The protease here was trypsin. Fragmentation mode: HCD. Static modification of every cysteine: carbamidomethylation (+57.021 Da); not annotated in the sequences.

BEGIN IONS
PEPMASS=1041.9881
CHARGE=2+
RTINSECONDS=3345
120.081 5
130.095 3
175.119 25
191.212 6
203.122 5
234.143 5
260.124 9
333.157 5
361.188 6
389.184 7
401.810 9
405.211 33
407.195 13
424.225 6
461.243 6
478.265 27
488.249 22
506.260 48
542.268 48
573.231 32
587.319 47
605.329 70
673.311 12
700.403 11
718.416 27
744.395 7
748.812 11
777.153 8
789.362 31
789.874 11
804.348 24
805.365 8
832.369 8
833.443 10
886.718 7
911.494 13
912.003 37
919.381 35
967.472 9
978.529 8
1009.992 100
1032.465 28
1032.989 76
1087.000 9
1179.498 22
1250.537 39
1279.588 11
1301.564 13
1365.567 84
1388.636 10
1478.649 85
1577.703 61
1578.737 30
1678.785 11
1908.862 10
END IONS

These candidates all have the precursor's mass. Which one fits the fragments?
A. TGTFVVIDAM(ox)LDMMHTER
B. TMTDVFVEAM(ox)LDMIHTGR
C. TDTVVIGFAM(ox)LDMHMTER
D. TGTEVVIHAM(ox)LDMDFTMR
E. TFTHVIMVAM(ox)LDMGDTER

Answer: A, TGTFVVIDAM(ox)LDMMHTER. Matched b and y ion counts: 21 for A, 2 for B, 11 for C, 3 for D and 4 for E.

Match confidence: 99%
Interpreted peaks:
  120.081 immonium F
  175.119 y1+
  260.124 b3+
  389.184 b4-H2O+
  405.211 y3+
  407.195 b4+
  478.265 a5+
  488.249 b5-H2O+
  506.260 b5+
  542.268 y4+
  587.319 b6-H2O+
  605.329 b6+
  673.311 y5+
  700.403 b7-H2O+
  718.416 b7+
  789.362 y13++
  804.348 y6+
  833.443 b8+
  919.381 y7+
  1009.992 parent-CH4SO++
  1032.465 y8+
  1032.989 parent-H2O++
  1179.498 y9+
  1250.537 y10+
  1301.564 y11-CH4SO+
  1365.567 y11+
  1478.649 y12+
  1577.703 y13+
  1678.785 b15+
  1908.862 b17+